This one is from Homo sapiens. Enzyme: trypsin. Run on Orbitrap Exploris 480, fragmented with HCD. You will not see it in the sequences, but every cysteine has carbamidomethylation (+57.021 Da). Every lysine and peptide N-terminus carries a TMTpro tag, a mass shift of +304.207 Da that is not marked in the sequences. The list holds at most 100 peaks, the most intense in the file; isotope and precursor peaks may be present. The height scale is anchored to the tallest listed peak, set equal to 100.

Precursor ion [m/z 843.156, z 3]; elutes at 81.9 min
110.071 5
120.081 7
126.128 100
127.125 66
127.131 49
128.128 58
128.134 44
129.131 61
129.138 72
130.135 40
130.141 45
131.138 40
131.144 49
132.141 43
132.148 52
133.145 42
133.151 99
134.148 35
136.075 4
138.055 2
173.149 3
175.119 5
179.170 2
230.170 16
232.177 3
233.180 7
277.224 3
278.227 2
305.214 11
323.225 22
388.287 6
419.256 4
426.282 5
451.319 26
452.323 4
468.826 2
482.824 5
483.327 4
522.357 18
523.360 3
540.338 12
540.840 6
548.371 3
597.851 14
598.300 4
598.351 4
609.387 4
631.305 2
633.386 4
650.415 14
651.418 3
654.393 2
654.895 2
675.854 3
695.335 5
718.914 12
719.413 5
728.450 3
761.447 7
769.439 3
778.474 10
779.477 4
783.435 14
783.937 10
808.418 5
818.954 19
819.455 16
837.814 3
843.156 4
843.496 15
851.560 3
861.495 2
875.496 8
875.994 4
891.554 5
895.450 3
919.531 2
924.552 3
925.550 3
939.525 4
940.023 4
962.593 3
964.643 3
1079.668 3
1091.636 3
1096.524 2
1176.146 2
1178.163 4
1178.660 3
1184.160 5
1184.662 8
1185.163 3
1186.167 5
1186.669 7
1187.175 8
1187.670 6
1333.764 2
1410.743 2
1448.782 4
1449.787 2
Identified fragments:
y1: 451.32
y2: 522.36
y3: 650.42
y4: 778.47
y5: 891.55
y6: 962.59
y7: 1091.64
y9: 1333.76
y10: 1448.78
b1: 419.26
b2: 851.56
b2^2: 426.28
b3: 964.64
b3^2: 482.82
b4: 1079.67
b4^2: 540.34
b5^2: 597.85
b6^2: 654.39
b7^2: 718.91
b8^2: 783.44
b9^2: 818.95
b10^2: 875.50
b11^2: 939.53
y3-NH3: 633.39
y4-NH3: 761.45
parent^3: 843.16
whole tag: 305.21
reporter ion: 126.13
reporter ion: 127.13
reporter ion: 127.13
reporter ion: 128.13
reporter ion: 128.13
reporter ion: 129.13
reporter ion: 129.14
reporter ion: 130.14
reporter ion: 130.14
reporter ion: 131.14
reporter ion: 131.14
reporter ion: 132.14
reporter ion: 132.15
reporter ion: 133.15
reporter ion: 133.15
reporter ion: 134.15
y1 isotope: 452.32
b3^2 isotope: 483.33
y2 isotope: 523.36
b4^2 isotope: 540.84
b5^2 isotope: 598.35
y3 isotope: 651.42
b6^2 isotope: 654.90
b7^2 isotope: 719.41
y4 isotope: 779.48
b8^2 isotope: 783.94
b9^2 isotope: 819.46
b10^2 isotope: 875.99
b11^2 isotope: 940.02
y10 isotope: 1449.79
Best hit: NKLN[Deamidated]DLEEALQQAK 0.99
PTMs: deamidation on N4
Molecular formula: C92[13C]21H190N22[15N]6O35
Monoisotopic mass: 2526.4475 Da
Explained intensity: 85%
Precursor neutral mass: 2526.446 Da